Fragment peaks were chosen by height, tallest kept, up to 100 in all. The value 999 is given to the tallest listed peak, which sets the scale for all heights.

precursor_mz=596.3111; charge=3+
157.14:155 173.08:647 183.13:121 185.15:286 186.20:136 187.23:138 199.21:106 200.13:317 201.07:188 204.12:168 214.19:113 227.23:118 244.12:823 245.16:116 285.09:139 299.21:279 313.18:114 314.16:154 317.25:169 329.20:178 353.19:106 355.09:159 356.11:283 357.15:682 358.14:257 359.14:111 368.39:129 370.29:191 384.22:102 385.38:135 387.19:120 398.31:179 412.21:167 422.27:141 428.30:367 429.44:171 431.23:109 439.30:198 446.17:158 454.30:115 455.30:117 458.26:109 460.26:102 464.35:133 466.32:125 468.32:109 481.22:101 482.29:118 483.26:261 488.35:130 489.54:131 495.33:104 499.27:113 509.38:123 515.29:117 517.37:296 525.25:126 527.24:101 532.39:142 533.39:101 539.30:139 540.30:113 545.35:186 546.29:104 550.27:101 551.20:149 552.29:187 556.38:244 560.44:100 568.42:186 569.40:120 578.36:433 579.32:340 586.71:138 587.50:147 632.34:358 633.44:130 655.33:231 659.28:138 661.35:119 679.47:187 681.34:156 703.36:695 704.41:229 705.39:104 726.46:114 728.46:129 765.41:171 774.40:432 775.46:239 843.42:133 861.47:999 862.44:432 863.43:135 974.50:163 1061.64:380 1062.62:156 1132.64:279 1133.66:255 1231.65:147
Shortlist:
1) [+43.0058]-EAIAQVASISAADAEIGK (confidence 90%)
Mods: carbamylation on the N-terminus | Theoretical neutral mass: 1785.9109 Da | Cleavages seen: 15 of 17 | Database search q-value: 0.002 | Residues the ladder does not order: A14-E15, G17-K18
Explained peaks:
b1	173.08
y2	204.12
b2	244.12
y3-H2O	299.21
y3	317.25
a3	329.20
b3	357.15
b4	428.30
y9 2+	431.23
y5-H2O	499.27
y5	517.37
b5-NH3	539.30
b5	556.38
b12 2+	578.36
y6	632.34
y6 M+1	633.44
b6	655.33
y7	703.36
y7 M+1	704.41
b7	726.46
y8	774.40
y8 M+1	775.46
y9	861.47
y9 M+1	862.44
y10	974.50
y11	1061.64
y11 M+1	1062.62
y12	1132.64
y13	1231.65

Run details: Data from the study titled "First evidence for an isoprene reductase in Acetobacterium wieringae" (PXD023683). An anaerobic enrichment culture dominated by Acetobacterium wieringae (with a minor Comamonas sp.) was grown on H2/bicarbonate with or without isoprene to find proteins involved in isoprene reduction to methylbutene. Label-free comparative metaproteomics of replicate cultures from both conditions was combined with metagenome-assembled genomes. Experimental condition: organism: enrichment culture (Acetobacterium wieringae and Comamonas sp.); material: cells; medium: H2/bicarbonate minimal medium; treatment: no isoprene; time: 10 days. The protease here was trypsin. Precursors were fragmented using HCD; instrument: Orbitrap Fusion Lumos. Fragments were measured at unit resolution, so match them within 0.5 m/z.